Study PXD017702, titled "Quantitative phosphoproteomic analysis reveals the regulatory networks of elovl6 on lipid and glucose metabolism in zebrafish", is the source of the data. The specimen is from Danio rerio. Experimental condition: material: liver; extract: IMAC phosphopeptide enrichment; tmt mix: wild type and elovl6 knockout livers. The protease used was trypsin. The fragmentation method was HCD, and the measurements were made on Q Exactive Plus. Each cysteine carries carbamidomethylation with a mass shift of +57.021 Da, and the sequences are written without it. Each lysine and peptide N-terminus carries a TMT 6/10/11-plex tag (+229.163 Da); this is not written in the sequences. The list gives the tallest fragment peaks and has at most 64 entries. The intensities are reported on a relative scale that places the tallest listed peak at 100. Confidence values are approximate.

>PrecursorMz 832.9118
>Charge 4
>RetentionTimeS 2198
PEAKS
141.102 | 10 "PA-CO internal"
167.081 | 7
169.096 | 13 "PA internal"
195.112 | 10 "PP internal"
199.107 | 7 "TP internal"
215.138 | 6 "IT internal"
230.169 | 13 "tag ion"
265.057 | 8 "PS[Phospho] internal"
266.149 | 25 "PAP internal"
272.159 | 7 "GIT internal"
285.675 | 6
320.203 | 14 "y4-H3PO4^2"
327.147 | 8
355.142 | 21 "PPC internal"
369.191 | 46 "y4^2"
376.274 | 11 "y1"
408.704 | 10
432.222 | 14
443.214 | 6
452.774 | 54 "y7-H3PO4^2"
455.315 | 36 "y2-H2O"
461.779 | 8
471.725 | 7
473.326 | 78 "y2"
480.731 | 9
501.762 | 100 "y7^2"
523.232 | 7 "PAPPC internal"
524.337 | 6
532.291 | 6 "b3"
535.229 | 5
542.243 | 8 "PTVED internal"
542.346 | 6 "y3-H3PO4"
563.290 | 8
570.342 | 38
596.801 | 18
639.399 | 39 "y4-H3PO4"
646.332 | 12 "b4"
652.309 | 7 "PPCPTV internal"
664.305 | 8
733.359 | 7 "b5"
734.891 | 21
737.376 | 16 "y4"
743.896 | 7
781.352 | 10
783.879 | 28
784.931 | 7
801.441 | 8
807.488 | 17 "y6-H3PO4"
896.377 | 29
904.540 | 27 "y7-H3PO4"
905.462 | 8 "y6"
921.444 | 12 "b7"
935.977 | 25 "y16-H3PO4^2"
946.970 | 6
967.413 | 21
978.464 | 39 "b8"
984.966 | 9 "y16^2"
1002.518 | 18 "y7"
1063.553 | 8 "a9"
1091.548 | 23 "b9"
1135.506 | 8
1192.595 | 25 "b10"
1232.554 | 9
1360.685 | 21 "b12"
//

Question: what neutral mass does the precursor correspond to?
Applying (m/z − 1.00728) × 4 yields 3327.618 Da.

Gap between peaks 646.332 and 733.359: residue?
The gap amounts to 87.027; the matching residue is serine (S) at residue mass 87.032.

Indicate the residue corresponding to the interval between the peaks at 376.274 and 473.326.
Observed difference: 97.052. Matching residue: proline (P). Residue mass: 97.053.

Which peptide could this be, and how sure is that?
SSQNSTSGITPAPPCPTVEDAPPAPS[Phospho]PK
Probability: 99%

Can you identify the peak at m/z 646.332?
m/z 646.332 represents b4, namely the first 4 residues (SSQN), charge 1+.

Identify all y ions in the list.
y1, y2, y4, y6, y7 and y16.